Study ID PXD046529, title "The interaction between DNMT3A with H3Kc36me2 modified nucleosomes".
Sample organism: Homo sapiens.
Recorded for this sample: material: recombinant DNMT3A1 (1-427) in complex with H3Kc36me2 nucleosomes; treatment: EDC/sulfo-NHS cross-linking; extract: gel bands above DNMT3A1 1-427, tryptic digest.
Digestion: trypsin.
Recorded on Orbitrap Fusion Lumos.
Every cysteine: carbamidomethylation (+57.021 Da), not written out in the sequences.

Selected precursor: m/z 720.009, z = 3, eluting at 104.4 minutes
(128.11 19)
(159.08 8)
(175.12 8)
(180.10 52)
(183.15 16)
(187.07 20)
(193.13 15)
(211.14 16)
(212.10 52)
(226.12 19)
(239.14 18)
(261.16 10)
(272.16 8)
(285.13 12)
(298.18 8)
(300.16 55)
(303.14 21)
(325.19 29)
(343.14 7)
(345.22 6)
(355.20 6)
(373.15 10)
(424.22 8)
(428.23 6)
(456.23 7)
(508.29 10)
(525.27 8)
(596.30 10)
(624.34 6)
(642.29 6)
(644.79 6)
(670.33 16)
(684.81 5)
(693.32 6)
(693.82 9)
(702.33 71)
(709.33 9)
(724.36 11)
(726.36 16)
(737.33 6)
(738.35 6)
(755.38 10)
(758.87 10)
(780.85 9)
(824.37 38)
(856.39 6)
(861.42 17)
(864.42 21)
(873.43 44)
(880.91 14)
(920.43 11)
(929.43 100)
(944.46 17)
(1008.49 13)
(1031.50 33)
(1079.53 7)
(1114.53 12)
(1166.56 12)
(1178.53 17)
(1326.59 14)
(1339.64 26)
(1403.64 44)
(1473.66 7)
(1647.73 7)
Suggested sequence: GEIMPNIPQM[Oxidation]SAFW[Dioxidation]YAVR
Estimated confidence: 0.90
Runners-up: none found
Modifications: oxidation on M10 and dioxidation on W14
Chemical formula: C97H144N24O28S2
Theoretical neutral mass: 2157.0023 Da
Matched intensity: 49%
Backbone bonds with an ion: 13 of 17
Protein match: Maltose/maltodextrin-binding periplasmic protein (malE, P0AEX9)
Location: 353-370
Neutral mass: 2157.005 Da
Residues whose order the peaks leave open: G1-E2, P5-N6, P8-Q9, A16-V17
Peak labels: 159.08 (a2), 175.12 (y1), 187.07 (b2), 272.16 (a3), 300.16 (b3), 325.19 (internal PNI), 343.14 (internal MPN), 345.22 (y3), 373.15 (internal PQM[Oxidation]), 456.23 (internal IMPN), 508.29 (y4), 642.29 (b6), 644.79 (y10-H2O²⁺), 670.33 (y11-CH4SO²⁺), 693.32 (y11-H2O²⁺), 693.82 (y11-NH3²⁺), 702.33 (y11²⁺), 709.33 (y5-NH3), 726.36 (y5), 738.35 (b7-NH3), 755.38 (b7), 758.87 (y12²⁺), 864.42 (y14²⁺), 873.43 (y6), 944.46 (y7), 1031.50 (y8), 1114.53 (y9-CH4SO), 1178.53 (y9), 1339.64 (y11-CH4SO), 1403.64 (y11)